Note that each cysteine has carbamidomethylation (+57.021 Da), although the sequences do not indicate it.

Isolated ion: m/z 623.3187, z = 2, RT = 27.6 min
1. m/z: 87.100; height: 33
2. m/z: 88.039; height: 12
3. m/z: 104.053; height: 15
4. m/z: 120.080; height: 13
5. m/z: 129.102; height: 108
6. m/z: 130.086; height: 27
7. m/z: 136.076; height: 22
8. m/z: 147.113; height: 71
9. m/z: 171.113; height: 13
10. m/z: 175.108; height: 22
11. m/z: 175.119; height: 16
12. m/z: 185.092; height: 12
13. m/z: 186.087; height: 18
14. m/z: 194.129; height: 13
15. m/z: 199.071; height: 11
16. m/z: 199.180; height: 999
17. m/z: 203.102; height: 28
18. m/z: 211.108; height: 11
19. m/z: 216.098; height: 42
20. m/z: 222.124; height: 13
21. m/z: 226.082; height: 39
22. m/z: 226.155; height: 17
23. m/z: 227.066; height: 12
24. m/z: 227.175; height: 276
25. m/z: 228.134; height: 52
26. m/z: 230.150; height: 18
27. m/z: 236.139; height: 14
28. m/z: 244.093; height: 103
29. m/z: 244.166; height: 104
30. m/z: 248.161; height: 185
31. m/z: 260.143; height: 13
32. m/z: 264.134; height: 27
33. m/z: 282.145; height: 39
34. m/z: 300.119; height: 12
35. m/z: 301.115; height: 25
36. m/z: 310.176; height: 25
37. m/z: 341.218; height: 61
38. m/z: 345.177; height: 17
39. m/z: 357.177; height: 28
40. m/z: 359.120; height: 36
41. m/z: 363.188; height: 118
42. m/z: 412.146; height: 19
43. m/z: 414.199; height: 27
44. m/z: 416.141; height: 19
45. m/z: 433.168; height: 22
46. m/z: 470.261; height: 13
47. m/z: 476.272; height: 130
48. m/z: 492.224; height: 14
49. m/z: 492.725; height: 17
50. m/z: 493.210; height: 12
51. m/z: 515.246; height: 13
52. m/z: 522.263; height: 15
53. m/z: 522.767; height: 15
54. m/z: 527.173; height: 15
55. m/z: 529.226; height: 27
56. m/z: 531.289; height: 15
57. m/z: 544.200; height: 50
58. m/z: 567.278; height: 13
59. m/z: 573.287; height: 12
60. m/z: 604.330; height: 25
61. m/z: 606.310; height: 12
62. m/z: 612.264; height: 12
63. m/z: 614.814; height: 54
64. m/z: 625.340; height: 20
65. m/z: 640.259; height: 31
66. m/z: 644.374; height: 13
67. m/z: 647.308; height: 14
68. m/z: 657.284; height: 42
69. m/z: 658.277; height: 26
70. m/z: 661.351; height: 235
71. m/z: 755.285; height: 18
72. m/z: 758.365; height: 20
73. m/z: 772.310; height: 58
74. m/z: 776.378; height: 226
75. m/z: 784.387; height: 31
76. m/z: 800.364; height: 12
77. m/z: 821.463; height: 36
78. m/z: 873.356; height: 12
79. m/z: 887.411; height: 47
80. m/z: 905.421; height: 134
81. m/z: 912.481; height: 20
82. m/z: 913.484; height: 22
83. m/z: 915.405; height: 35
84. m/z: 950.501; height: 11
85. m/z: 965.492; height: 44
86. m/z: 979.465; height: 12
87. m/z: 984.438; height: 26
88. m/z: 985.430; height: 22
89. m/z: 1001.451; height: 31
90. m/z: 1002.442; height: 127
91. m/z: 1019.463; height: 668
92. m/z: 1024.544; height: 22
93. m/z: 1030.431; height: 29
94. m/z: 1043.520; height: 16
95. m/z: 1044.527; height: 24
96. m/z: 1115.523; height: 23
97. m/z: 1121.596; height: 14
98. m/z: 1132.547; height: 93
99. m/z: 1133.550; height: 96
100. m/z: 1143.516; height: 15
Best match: IINEDGQLDTK 99%
Modified residues: none
Monoisotopic mass: 1244.6248 Da
Share of listed intensity explained: 74%
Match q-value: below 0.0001
Residues whose order the peaks leave open: none
Fragment ions: D immonium 88.039 | y1-H2O+ 129.102 | y1-NH3+ 130.086 | y1+ 147.113 | int(GQ) 186.087 | a2+ 199.180 | int(NE-CO) 216.098 | int(NE-H2O) 226.082 | b2+ 227.175 | int(IN) 228.134 | y2-H2O+ 230.150 | int(NE) 244.093 | y2+ 248.161 | int(DGQ) 301.115 | b3+ 341.218 | y3-H2O+ 345.177 | int(INE) 357.177 | int(NED) 359.120 | y3+ 363.188 | int(DGQL) 414.199 | int(NEDG) 416.141 | b4+ 470.261 | y4+ 476.272 | b5-H2O+ 567.278 | y5+ 604.330 | y6+ 661.351 | y7-H2O+ 758.365 | y7+ 776.378 | y8-H2O+ 887.411 | y8+ 905.421 | y9-H2O+ 1001.451 | y9-NH3+ 1002.442 | y9+ 1019.463 | y10-NH3+ 1115.523 | y10+ 1132.547 | y10+ isotope 1133.550

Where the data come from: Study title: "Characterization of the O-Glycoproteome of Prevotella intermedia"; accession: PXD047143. The sample is from Prevotella intermedia ATCC 25611 = DSM 20706. Experimental condition: strain: ATCC 25611. The proteins had been digested by trypsin. Recorded on Orbitrap Fusion Lumos.